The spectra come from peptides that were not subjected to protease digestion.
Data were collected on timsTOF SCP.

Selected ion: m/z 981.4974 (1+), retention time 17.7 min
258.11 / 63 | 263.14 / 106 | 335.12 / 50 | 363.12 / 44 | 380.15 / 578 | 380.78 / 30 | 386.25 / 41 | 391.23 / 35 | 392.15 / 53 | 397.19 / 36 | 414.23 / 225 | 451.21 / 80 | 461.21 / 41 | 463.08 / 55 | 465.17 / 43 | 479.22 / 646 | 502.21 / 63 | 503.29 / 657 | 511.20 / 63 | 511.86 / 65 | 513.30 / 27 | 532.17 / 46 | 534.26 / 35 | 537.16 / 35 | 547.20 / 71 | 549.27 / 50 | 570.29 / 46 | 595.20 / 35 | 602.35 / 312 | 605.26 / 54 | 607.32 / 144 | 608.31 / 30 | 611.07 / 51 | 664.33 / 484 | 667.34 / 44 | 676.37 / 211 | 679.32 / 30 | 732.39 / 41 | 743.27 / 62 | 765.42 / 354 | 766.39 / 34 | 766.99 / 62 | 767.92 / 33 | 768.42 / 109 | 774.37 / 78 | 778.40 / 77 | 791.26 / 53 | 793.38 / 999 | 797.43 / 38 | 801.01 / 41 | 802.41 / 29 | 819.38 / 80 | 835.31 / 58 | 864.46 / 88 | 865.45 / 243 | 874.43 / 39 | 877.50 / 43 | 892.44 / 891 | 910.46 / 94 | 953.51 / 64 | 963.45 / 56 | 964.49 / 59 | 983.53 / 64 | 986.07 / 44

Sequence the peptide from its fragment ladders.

The precursor's neutral mass is 980.490 Da, given m/z 981.4974 and charge 1+.

y series, reading in from the C-terminus, initial value water plus a proton (19.018):
y ion 503.29: +484.27 = an unresolved gap
y ion 602.35: +99.06 = V
y ion 765.42: +163.07 = Y
How far from the last y ion to MH+? 216.08 = a gap that fits C + L/I, or D + T, or E + S (order open)

Reading the b ions from the N-terminus, with a proton (1.007) as the start:
b ion 380.15: +379.14 = an unresolved gap
b ion 479.22: +99.07 = V
b ion 607.32: +128.10 = K
b ion 664.33: +57.01 = G
b ion 793.38: +129.05 = E
b ion 892.44: +99.06 = V
(MH+ - H2O) less the final b ion: 71.05 = A

These steps get as far as <gap 216.08>YVKGEVA, leaving the gaps open.

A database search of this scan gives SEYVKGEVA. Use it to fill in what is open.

Gap 216.08 -> SE (216.075)
The whole peptide comes to 980.481 Da, against 980.490 measured.

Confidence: 0.99
Peak identities: 263.14: int(YV) | 380.15: b3 | 391.23: int(YVK) | 414.23: int(VKGE) | 451.21: a4 | 461.21: b4-H2O | 479.22: b4 | 503.29: y5 | 602.35: y6 | 607.32: b5 | 664.33: b6 | 765.42: y7 | 793.38: b7 | 864.46: a8 | 874.43: b8-H2O | 892.44: b8